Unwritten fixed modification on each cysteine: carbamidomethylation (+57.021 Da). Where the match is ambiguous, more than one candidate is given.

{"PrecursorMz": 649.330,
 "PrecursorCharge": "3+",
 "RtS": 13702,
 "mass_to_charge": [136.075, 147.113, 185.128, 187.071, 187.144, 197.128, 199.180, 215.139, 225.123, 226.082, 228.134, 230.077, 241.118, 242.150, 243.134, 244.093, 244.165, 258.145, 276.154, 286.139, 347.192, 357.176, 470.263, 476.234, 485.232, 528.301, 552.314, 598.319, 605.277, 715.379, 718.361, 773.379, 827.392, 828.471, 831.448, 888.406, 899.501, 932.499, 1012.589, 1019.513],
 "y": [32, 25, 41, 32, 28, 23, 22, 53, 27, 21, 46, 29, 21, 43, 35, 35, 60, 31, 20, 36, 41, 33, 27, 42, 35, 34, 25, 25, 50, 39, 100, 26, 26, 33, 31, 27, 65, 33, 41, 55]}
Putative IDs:
1. LQNELDNVSTLLEEAEK via the M+1 peak (fairly confident)
Modifications: none | Elemental formula: C82H137N21O33 | Calculated mass: 1943.9688 Da | Bond coverage: 12 of 16 | From protein: Myosin-10 (MYH10, P35580) | Residues whose order the peaks leave open: L1-Q2, N3-E4, D6-N7, V8-S9
Peak annotations: 147.113: y1; 276.154: y2; 347.192: y3; 476.234: y4; 605.277: y5; 718.361: y6; 831.448: y7; 932.499: y8; 242.150: b2; 485.232: b4; 598.319: b5; 827.392: b7; 258.145: y2-H2O; 225.123: b2-NH3; 187.144: int(TL-CO); 197.128: int(TL-H2O); 215.139: int(TL); 226.082: int(NE-H2O); 230.077: int(DN); 243.134: int(EL); 244.093: int(NE); 357.176: int(NEL)

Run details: Sample origin: Homo sapiens. Sample details: material: eutopic endometrial stromal cells; method: SILAC spike-in standard, Q Exactive LC-MS/MS. Protein digestion was performed with trypsin. These are HCD spectra.